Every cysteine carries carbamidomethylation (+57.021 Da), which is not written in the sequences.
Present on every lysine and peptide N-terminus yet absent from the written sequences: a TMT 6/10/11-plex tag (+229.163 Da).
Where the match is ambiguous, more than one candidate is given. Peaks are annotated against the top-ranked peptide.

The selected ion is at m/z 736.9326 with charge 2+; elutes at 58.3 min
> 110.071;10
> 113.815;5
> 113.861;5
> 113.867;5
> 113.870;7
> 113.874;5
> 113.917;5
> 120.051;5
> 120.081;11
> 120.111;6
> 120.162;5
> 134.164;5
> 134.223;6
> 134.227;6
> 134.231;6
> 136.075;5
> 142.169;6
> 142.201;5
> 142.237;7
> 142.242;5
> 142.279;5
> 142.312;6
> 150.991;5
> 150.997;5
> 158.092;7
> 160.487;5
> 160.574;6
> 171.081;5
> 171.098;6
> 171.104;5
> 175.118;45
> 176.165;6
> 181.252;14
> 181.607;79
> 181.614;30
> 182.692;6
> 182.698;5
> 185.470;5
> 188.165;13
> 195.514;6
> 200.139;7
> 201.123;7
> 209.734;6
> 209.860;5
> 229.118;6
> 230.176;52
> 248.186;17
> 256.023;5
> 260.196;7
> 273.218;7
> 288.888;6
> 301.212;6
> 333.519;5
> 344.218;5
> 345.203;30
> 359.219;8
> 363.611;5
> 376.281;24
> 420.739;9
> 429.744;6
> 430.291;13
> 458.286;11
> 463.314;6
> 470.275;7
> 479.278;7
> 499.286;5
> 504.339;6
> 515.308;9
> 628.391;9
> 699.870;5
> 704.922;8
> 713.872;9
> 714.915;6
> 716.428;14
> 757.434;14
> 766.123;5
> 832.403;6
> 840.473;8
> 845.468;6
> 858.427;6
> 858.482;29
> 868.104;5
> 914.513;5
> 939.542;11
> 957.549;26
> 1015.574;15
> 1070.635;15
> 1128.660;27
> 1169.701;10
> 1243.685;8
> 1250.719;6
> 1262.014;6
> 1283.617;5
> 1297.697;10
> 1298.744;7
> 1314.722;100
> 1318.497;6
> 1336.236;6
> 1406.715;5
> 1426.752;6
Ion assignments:
158.09,y1-NH3
175.12,y1
345.20,b1
430.29,a2
458.29,b2
499.29,y4-NH3
515.31,b3
628.39,b4
716.43,y6
757.43,b5
840.47,b6-H2O
845.47,y7
858.48,b6
939.54,b7-H2O
957.55,b7
1015.57,y9
1070.64,b8
1128.66,y10
1169.70,b9
1298.74,b10
Top candidate: DLGLETVIVER (99%)
Error: +3.9 ppm
Intensity explained: 29%
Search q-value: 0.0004
Protein: Dihydrolipoyl dehydrogenase (lpdA, P0A9P2)
Protein positions: 27-37
Neutral mass: 1471.851 Da
Termini: one end was not made by the enzyme

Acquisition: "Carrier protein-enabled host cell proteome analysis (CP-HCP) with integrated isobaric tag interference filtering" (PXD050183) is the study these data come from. This sample is of Escherichia coli origin. Sample conditions: strain: DH5-alpha; material: cell lysate digest; medium: LB broth. Digestion enzyme: trypsin. Which instrument and fragmentation? Orbitrap Fusion and HCD.